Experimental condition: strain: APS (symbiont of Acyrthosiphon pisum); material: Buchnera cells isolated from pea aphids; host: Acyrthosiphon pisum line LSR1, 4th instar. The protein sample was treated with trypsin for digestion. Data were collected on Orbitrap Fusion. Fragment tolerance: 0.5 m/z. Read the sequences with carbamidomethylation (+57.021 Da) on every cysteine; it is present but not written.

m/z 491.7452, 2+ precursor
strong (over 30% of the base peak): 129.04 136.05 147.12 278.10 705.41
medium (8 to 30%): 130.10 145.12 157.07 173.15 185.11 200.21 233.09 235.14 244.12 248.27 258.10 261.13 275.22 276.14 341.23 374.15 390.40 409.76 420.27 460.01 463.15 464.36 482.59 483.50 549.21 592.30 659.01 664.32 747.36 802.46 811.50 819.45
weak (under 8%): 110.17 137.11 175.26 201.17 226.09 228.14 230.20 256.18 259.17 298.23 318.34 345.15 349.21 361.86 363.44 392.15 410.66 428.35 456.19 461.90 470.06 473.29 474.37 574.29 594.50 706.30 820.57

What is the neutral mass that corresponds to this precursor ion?
Neutral mass = 2 × (m/z − 1.00728) = 981.476 Da.

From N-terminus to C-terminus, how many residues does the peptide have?
The peptide is 8 residues long.

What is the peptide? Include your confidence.
YNLSDDKK
Estimated confidence: 99%
Not ruled out: none close

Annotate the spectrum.
y1 147.12, y2 275.22, y5 592.30, y6 705.41, y7 819.45, b2 278.10, y1-H2O 129.04, y5-H2O 574.29, b2-NH3 261.13, b3-NH3 374.15, y6 isotope 706.30, y7 isotope 820.57

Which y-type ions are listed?
y1, y2, y5, y6 and y7.

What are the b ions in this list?
b2.

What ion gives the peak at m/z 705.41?
It is y6 at m/z 705.41: the last 6 residues (LSDDKK), charge 1+.

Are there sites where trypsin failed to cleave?
1 (after K7).